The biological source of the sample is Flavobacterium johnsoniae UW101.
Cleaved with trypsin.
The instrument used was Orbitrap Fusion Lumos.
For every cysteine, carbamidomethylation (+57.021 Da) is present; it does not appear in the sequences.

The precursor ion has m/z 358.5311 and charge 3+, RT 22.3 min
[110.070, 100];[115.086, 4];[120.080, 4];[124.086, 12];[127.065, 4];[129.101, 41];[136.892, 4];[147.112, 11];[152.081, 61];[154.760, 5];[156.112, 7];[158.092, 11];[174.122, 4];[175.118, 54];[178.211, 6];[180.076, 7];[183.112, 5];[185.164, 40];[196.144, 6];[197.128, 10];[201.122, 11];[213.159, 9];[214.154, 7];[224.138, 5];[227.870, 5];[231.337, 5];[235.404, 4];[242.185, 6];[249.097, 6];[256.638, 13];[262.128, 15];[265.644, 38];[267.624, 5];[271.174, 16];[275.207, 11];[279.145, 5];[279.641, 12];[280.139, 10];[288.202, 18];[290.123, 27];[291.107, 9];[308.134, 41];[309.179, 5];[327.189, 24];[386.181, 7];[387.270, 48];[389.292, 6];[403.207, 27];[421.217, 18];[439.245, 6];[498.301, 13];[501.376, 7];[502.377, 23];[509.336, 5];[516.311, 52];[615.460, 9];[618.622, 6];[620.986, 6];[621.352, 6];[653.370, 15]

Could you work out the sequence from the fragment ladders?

Since the precursor at m/z 358.5311 has charge 3+, its neutral mass is 1072.571 Da.

y ladder, starting at 19.018 for water plus a proton, read from the C-terminus:
y1 175.118: +156.100 = R
y2 288.202: +113.084 = L/I
y3 387.270: +99.068 = V
y4 516.311: +129.041 = E
y5 653.370: +137.059 = H
Interval from the last y ion to the full peptide (MH+): 420.21 = a gap of unknown composition

b ions read from the N-terminal end; the starting point is a proton (1.007):
b1 180.076: +179.069 = H with the terminal +42.01
b2 308.134: +128.058 = Q
b3 421.217: +113.083 = L/I

Match = (+42.01)-HQLHEVIR, mass (calc.) = 1072.578 Da. These steps cannot tell L from I.

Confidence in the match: very likely, 85%
Peak identities: [(175.12, "y1"), (288.20, "y2"), (387.27, "y3"), (516.31, "y4"), (653.37, "y5"), (327.19, "y5^2"), (180.08, "b1"), (308.13, "b2"), (421.22, "b3"), (279.64, "b4^2"), (158.09, "y1-NH3"), (271.17, "y2-NH3"), (498.30, "y4-H2O"), (439.25, "y7-NH3^2"), (290.12, "b2-H2O"), (291.11, "b2-NH3"), (403.21, "b3-H2O"), (152.08, "a1"), (280.14, "a2"), (185.16, "VI-CO internal"), (213.16, "VI internal"), (110.07, "imm H")]